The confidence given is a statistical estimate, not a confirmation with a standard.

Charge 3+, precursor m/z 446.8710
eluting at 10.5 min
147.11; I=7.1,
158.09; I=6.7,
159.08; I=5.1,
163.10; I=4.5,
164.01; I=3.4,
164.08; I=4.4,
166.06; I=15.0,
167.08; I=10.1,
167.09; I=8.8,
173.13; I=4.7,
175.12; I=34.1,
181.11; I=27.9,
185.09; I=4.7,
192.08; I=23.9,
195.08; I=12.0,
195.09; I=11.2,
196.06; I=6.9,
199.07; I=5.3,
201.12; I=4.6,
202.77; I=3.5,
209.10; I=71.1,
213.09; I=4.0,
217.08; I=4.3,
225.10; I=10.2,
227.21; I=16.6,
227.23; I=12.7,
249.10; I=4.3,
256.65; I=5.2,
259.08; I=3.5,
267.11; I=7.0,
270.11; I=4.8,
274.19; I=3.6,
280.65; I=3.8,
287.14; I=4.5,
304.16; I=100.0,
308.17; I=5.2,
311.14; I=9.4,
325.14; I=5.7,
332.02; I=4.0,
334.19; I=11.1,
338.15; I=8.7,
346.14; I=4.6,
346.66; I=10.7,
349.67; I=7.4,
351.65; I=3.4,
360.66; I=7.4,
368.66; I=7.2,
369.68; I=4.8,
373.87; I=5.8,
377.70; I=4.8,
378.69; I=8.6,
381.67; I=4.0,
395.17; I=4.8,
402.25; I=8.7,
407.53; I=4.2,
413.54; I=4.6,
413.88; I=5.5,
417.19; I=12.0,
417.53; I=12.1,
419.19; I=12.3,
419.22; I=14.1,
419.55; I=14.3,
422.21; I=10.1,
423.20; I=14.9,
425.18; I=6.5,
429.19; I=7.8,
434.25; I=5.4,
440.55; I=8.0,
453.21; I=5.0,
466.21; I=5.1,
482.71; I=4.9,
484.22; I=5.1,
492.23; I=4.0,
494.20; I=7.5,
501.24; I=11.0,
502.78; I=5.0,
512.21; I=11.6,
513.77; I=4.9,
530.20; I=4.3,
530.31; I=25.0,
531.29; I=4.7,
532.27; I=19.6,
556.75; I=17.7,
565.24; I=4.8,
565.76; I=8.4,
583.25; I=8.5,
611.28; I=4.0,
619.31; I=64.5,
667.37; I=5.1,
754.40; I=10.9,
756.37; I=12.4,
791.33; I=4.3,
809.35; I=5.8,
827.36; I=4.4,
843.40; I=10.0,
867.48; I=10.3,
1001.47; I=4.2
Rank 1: AHESASHSIDER
Confidence in the match: strong, 90%
Theoretical neutral mass: 1337.5960 Da
Matched intensity: 54%
Bond coverage: 11 of 11
Protein match: Dedicator of cytokinesis 5 (dock5, A8E1V7)
Residues: 186-197
Explained peaks:
ion	m/z
y1	175.12
y2	304.16
y3	419.19
y4	532.27
y5	619.31
y6	756.37
y6^2	378.69
y7	843.40
y7^2	422.21
y9	1001.47
y9^2	501.24
y10^2	565.76
y11^3	423.20
b2	209.10
b3	338.15
b4	425.18
b6	583.25
b7^2	360.66
y1-17	158.09
y2-17	287.14
y6-18^2	369.68
y9-18^2	492.23
y10-18^2	556.75
b6-18	565.24
b7-18^2	351.65
b8-18^2	395.17
a2	181.11
int SA	159.08
int SI-28	173.13
int ES-18	199.07
int SI	201.12
int ES	217.08
int SH	225.10
int HE-18	249.10
int HE	267.11
int HSID	453.21

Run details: Sample origin: Danio rerio. Proteins were proteolysed with trypsin. MS2 fragmentation method: HCD.